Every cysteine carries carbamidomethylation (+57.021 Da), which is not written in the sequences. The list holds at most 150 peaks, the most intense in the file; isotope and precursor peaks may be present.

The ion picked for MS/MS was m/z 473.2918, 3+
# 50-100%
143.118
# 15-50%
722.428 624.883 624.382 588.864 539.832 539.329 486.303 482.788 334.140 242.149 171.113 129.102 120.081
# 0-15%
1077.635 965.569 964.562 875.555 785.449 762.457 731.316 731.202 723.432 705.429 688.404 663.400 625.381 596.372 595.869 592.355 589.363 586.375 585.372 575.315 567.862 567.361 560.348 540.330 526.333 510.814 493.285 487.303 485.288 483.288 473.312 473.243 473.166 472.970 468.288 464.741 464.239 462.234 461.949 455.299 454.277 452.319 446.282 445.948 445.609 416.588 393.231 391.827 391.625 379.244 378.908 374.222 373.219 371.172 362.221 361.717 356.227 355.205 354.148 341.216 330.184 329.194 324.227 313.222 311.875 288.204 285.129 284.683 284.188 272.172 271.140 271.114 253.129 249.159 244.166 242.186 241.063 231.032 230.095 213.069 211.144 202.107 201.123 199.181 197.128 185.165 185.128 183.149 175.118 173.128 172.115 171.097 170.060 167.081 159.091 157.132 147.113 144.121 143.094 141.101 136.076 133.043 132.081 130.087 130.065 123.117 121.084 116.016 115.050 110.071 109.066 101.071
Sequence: GLAVLK[GG]HVLTPR (0.99)
Molecular formula: C64H112N20O16
Calculated monoisotopic mass: 1416.8565 Da
Precursor error: -2.1 ppm
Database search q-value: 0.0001
Precursor neutral mass: 1416.854 Da
Residues whose order the peaks leave open: G1-L2
Fragment annotation:
  110.071 imm. H
  143.118 a2
  144.121 a2 13C
  157.132 int. LA-28
  171.113 b2
  172.115 b2 13C
  175.118 y1
  185.128 int. LA
  242.149 b3
  272.172 y2
  284.188 y5-18(2+)
  313.222 a4
  341.216 b4
  355.205 y3-18
  356.227 int. LK[GG]
  361.717 y6(2+)
  362.221 y6(2+) 13C
  373.219 y3
  374.222 y3 13C
  416.588 y10(3+)
  455.299 int. VLK[GG]
  468.288 y4-18
  482.788 y7(2+)
  483.288 y7(2+) 13C
  486.303 y4
  487.303 y4 13C
  493.285 int. LK[GG]H
  526.333 int. AVLK[GG]
  539.329 y8(2+)
  539.832 y8(2+) 13C
  540.330 y8(2+) 13C2
  567.361 y5-18
  585.372 y5
  586.375 y5 13C
  588.864 y9(2+)
  589.363 y9(2+) 13C
  592.355 int. VLK[GG]H
  624.382 y10(2+)
  624.883 y10(2+) 13C
  625.381 y10(2+) 13C2
  722.428 y6
  723.432 y6 13C
  964.562 y7
  965.569 y7 13C

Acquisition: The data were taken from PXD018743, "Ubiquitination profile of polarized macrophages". The material is from Mus musculus. The enzyme used for digestion was trypsin. Mass spectrometer Q Exactive, fragmentation HCD.